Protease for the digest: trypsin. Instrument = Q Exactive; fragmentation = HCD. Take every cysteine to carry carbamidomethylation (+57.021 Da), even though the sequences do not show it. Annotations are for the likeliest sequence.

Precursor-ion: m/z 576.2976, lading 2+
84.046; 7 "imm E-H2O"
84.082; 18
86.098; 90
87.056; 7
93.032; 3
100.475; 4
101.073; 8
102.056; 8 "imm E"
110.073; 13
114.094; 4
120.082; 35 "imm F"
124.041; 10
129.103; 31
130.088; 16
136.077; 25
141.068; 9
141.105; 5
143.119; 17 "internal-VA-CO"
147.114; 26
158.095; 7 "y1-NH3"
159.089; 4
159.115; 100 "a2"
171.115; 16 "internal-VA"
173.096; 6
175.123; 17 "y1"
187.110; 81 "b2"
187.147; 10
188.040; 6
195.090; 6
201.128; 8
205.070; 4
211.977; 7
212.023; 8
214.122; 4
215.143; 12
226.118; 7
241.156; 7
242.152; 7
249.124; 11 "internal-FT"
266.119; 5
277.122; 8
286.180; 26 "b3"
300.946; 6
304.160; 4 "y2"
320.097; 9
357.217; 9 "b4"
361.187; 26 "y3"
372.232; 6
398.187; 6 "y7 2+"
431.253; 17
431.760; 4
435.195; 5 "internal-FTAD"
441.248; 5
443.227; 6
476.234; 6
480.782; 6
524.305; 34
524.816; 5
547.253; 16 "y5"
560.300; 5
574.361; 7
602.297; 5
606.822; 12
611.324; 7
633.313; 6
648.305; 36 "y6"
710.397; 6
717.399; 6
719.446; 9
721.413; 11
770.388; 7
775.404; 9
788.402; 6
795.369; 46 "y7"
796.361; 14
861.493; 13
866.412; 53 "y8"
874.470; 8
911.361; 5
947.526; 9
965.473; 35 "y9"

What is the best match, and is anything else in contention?
SVVAFTADGER
Confidence: 99%